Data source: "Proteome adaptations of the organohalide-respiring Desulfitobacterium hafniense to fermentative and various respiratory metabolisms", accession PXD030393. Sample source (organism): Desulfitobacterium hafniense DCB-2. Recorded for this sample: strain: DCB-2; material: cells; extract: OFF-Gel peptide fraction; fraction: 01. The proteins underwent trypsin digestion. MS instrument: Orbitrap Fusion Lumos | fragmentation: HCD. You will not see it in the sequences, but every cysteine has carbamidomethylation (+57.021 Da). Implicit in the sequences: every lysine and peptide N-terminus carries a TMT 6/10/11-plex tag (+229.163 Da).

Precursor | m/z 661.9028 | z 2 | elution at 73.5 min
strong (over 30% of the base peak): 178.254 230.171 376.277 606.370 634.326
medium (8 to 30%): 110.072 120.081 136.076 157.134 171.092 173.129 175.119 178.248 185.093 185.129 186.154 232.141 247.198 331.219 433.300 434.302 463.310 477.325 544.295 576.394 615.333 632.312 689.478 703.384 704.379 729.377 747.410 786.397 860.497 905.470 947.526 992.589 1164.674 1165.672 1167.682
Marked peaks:
mz,ion
376.277,y1+
463.310,y2+
576.394,y3+
689.478,y4+
992.589,y7+
331.219,b1+
634.326,b4+
747.410,b5+
860.497,b6+
947.526,b7+
230.171,intact tag
What it could be:
1. TSTDLISK 99%
Modified residues: only the fixed ones; Elemental formula: C52[13C]8H105N11[15N]2O19; Monoisotopic mass: 1321.7859 Da; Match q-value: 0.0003; Protein: Ferritin (Dhaf_2260, B8FST0); Protein positions: 133-140; Species: Desulfitobacterium hafniense; Measured neutral mass: 1321.791 Da; Order not fixed by the main ion series: S2-D4